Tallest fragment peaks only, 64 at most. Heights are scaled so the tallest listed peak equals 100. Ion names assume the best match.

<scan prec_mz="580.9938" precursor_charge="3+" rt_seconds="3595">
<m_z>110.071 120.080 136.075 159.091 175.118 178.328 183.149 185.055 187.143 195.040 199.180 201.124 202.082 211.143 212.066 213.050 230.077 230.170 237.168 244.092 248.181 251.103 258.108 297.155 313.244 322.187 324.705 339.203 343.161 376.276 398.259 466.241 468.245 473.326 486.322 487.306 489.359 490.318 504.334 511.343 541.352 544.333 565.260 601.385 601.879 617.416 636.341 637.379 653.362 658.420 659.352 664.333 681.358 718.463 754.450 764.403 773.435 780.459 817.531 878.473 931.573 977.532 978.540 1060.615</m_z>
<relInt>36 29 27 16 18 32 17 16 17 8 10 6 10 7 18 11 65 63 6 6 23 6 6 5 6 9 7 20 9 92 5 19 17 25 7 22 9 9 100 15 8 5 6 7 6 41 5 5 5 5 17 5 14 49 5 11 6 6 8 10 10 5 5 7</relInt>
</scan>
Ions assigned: 376.276 is y_1+ +K(tmt) | 504.334 is y_2+ +Q | 617.416 is y_3+ +I | 718.463 is y_4+ +T | 817.531 is y_5+ +V | 931.573 is y_6+ +N | 1060.615 is y_7+ +E | 230.077 is b_2+ +DN | 343.161 is b_3+ +L | 681.358 is b_6+ +PLQ | 486.322 is y_2-H2O+ | 487.306 is y_2-NH3+ | 212.066 is b_2-H2O+ | 213.050 is b_2-NH3+ | 664.333 is b_6-NH3+ | 202.082 is a_2+ | 653.362 is a_6+ | 183.149 is int LP-CO | 201.124 is int VT | 211.143 is int LP | 244.092 is int EN | 258.108 is int QE | 339.203 is int PLQ | 468.245 is int PLQE | 230.170 is intact tag
Peptide matches:
* DNLPLQENVTIQK(tmt), probability 0.99
Modifications: a TMT 6/10/11-plex tag on K13; Backbone bonds with an ion: 9 of 12; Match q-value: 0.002; Precursor neutral mass: 1739.960 Da

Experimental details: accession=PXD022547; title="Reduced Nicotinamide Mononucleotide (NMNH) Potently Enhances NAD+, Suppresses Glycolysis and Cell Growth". Origin (species): Homo sapiens. Recorded for this sample: material: cultured cells. For digestion, trypsin was used. MS instrument: Orbitrap Fusion Lumos | fragmentation: HCD.